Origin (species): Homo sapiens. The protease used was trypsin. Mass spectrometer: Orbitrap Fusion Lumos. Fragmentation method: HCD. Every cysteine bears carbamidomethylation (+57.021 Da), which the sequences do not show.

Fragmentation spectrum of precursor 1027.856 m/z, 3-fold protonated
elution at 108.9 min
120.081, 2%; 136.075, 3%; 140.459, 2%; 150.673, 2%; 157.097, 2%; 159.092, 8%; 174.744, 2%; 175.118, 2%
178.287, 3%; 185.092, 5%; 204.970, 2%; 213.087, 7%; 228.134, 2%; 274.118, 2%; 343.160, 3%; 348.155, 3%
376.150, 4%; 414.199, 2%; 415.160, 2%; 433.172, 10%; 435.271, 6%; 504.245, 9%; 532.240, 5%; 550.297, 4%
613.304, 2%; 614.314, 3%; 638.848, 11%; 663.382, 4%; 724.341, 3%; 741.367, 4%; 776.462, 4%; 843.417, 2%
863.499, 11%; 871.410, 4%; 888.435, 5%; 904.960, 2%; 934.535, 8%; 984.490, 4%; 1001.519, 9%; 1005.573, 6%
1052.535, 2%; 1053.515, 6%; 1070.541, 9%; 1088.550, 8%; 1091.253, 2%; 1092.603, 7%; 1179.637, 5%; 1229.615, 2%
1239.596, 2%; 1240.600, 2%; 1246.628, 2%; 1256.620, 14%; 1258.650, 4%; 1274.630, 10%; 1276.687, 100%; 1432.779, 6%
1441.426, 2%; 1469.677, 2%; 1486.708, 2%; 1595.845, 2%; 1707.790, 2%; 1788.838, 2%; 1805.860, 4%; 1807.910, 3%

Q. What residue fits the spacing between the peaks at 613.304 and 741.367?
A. They sit 128.063 apart, and that matches glutamine (Q) (residue mass 128.059).

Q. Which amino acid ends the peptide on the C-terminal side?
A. Arginine (R)

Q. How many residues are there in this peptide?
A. 27 amino acid residues.

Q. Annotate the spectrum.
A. 175.118 (y1 +R); 435.271 (y3 +FL); 550.297 (y4 +D); 663.382 (y5 +I); 776.462 (y6 +L); 863.499 (y7 +S); 934.535 (y8 +A); 1005.573 (y9 +A); 1092.603 (y10 +S); 1179.637 (y11 +S); 1276.687 (y12 +P); 638.848 (y12++); 1432.779 (y14 +GV); 1595.845 (y15 +Y); 1807.910 (y17 +PD); 228.134 (b2 +QV); 613.304 (b5 +THF); 741.367 (b6 +Q); 888.435 (b7 +F); 1001.519 (b8 +L); 1088.550 (b9 +S); 1274.630 (b10 +W); 1486.708 (b12 +PD); 1805.860 (b15 +YGV); 724.341 (b6-NH3); 871.410 (b7-NH3); 984.490 (b8-NH3); 1070.541 (b9-H2O); 1256.620 (b10-H2O); 1469.677 (b12-NH3); 1788.838 (b15-NH3); 1246.628 (a10); 157.097 (int GV); 185.092 (int PS); 213.087 (int PD); 274.118 (int SW); 343.160 (int PSSA); 376.150 (int PDY); 414.199 (int PSSAA); 433.172 (int PDYG); 532.240 (int PDYGV); 120.081 (imm(F)); 136.075 (imm(Y)); 159.092 (imm(W))

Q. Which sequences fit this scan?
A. QVTHFQFLSWPDYGVPSSAASLIDFLR (confidence 99%)

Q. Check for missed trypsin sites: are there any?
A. None present.

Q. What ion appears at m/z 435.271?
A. You are looking at y3 at m/z 435.271, which corresponds to the last 3 residues (FLR), charge 1+.